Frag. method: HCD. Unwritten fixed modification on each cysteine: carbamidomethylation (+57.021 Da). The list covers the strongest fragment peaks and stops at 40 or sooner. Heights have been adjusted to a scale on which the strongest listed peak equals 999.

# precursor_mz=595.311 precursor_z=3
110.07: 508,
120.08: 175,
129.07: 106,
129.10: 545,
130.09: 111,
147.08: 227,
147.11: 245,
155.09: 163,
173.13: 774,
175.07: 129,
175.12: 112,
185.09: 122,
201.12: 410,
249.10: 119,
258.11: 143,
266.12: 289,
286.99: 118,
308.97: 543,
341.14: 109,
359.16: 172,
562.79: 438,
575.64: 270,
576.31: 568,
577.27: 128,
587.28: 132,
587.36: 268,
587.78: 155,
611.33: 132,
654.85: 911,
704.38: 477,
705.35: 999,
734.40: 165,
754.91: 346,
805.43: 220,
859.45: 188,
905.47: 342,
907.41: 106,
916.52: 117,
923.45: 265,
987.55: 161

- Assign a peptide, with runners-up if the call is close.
  SSTTVSSFANSKPGSAKK
Chance of being right: 0.99

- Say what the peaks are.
  y1 +K (147.11) | y9 (916.52) | y12²⁺ +SFA (611.33) | y13²⁺ +S (654.85) | y14²⁺ +V (704.38) | y15²⁺ +T (754.91) | y16²⁺ +T (805.43) | b2 +SS (175.07) | y1-H2O (129.10) | y1-NH3 (130.09) | b3-H2O (258.11) | b4-H2O (359.16) | a2 (147.08) | F immonium (120.08)